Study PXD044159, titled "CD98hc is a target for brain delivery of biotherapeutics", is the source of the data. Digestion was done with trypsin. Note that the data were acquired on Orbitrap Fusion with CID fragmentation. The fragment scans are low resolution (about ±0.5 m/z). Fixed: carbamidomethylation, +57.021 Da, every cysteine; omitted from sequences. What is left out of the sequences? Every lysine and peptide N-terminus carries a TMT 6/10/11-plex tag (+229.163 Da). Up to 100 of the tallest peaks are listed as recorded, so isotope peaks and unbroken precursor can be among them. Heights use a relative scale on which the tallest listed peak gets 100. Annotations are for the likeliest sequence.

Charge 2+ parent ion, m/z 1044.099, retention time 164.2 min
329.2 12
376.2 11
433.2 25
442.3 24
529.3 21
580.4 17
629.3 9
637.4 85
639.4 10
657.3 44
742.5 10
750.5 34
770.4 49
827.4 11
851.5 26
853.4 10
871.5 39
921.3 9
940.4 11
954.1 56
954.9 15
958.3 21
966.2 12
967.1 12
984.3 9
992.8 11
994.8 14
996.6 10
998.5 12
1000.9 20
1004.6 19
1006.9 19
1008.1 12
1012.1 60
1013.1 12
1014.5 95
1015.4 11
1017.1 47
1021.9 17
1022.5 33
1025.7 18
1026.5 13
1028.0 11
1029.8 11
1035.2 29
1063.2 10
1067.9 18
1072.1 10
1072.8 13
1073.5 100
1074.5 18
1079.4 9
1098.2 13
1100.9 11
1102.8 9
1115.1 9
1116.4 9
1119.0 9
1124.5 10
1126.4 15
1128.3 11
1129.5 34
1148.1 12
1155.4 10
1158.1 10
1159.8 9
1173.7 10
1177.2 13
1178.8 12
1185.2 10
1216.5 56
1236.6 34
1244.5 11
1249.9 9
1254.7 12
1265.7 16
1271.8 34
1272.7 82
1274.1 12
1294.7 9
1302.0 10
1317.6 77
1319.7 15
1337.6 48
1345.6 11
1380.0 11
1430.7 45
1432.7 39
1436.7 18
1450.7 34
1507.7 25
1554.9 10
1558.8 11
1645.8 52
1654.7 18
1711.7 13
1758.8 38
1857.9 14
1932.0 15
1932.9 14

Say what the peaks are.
{"376.2": "y(1)", "433.2": "y(2)", "580.4": "y(3)", "637.4": "y(4)", "750.5": "y(5)", "851.5": "y(6)", "1014.5": "y(7)", "1129.5": "y(8)", "1216.5": "y(9)", "1317.6": "y(10)", "1430.7": "y(11)", "1558.8": "y(12)", "1645.8": "y(13)", "1758.8": "y(14)", "329.2": "b(1)", "442.3": "b(2)", "529.3": "b(3)", "657.3": "b(4)", "770.4": "b(5)", "871.5": "b(6)", "1073.5": "b(8)", "1236.6": "b(9)", "1337.6": "b(10)", "1450.7": "b(11)", "1507.7": "b(12)", "1654.7": "b(13)", "1711.7": "b(14)", "853.4": "b(6)-H2O", "940.4": "b(7)-H2O", "1319.7": "b(10)-H2O", "1432.7": "b(11)-H2O", "629.3": "a(4)", "742.5": "a(5)", "1035.2": "precursor-H2O^2", "1015.4": "y(7) 13C", "1074.5": "b(8) 13C"}

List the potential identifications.
1. VLSQLTSDYTIGFGK, 90%

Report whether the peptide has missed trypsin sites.
No site was missed.

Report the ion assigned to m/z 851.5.
m/z 851.5 is identified as y(6), representing the last 6 residues (TIGFGK), charge 1+.

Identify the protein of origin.
Integrin beta-4 (ITGB4, P16144), residues 159 to 173.

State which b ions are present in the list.
b1, b2, b3, b4, b5, b6, b8, b9, b10, b11, b12, b13 and b14.